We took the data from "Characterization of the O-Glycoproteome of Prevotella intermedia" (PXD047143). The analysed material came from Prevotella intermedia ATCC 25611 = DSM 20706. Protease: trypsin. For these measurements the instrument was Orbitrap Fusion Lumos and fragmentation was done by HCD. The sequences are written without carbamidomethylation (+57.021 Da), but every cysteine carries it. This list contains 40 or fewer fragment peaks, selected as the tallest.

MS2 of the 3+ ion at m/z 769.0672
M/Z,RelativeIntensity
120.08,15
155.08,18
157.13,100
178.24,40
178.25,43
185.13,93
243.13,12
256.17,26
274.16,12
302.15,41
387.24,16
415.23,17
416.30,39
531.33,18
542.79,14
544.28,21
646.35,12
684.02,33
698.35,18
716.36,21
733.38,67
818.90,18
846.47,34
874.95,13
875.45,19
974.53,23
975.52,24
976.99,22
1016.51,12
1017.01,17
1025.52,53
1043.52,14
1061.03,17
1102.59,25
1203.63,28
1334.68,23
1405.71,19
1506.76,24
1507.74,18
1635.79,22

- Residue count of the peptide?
  21 amino acid residues.

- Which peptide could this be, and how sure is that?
  AIAPGFIETAMTQQLSDDIRK [99%]

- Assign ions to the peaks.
  - a2+, 157.13
- b2+, 185.13
- y6+, 733.38
- y18++, 1025.52
- int(PGF), 302.15
- y3+, 416.30
- y7+, 846.47
- y18+++, 684.02
- y10+, 1203.63
- b3+, 256.17
- y9+, 1102.59
- y13+, 1506.76
- y8+, 974.53
- y11+, 1334.68
- y17++, 976.99
- y6-NH3+, 716.36
- int(PGFIE), 544.28
- y12+, 1405.71
- y15++ isotope, 875.45
- int(PG), 155.08
- y4+, 531.33
- int(PGFI), 415.23
- y19++, 1061.03
- y18-NH3++, 1017.01
- imm. F, 120.08
- y9-H2O++, 542.79
- y15++, 874.95
- int(IE), 243.13
- y18-H2O++, 1016.51
- y5+, 646.35